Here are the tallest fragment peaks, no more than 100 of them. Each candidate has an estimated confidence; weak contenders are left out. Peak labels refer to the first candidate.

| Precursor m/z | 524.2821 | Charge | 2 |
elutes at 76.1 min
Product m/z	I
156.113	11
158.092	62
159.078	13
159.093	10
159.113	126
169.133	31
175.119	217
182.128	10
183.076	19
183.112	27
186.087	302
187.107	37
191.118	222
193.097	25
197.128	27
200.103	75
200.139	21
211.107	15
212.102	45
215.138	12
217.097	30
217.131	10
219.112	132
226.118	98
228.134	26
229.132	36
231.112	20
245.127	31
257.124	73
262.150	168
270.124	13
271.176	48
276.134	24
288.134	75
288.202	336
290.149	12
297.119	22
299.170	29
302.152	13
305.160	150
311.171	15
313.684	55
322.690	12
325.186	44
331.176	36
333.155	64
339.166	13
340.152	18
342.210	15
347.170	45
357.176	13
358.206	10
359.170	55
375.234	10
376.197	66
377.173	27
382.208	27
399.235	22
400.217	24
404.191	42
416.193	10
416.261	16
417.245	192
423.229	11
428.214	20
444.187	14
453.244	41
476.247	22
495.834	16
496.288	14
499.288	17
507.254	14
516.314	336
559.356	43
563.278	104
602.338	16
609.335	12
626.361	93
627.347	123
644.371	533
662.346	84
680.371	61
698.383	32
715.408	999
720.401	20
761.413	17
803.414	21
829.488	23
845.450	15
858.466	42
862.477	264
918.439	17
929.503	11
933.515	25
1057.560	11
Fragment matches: 158.092 a3; 175.119 y1; 186.087 b3; 191.118 AF-CO internal; 200.103 AQ internal; 200.139 QV-CO internal; 219.112 AF internal; 228.134 QV internal; 271.176 y2-NH3; 276.134 GAF internal; 288.202 y2; 290.149 AFA internal; 299.170 AQV internal; 305.160 a4; 313.684 y5-H2O²⁺; 322.690 y5²⁺; 333.155 b4; 339.166 QVE-H2O internal; 347.170 FAQ internal; 357.176 QVE internal; 358.206 y6²⁺; 376.197 a5; 399.235 y3-H2O; 400.217 y3-NH3; 404.191 b5; 417.245 y3; 423.229 y7-NH3²⁺; 428.214 AQVE internal; 499.288 y4-NH3; 516.314 y4; 626.361 y5-H2O; 627.347 y5-NH3; 644.371 y5; 698.383 y6-NH3; 715.408 y6; 845.450 y7-NH3; 862.477 y7; 933.515 y8
Leading candidate: GGAFAQVELR
Confidence in the match: 99%
Modified residues: none | Elemental formula: C46H74N14O14 | Theoretical neutral mass: 1046.5509 Da | Mass error: -1.2 ppm | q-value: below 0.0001 | Organism: Ruegeria pomeroyi | Precursor neutral mass: 1046.550 Da | Order not shown by the fragments: none

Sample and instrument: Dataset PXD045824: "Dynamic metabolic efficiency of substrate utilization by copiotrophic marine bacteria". The study covers Alteromonas macleodii and Ruegeria pomeroyi DSS-3. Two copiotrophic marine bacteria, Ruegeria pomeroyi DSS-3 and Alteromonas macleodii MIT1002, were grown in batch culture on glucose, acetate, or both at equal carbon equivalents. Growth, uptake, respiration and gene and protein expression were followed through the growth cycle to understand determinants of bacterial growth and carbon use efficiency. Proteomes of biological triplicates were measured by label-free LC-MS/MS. Recorded for this sample: strain: DSS-3; material: cells; medium: acetate. The enzyme used for digestion was trypsin. These spectra were measured on Orbitrap Fusion.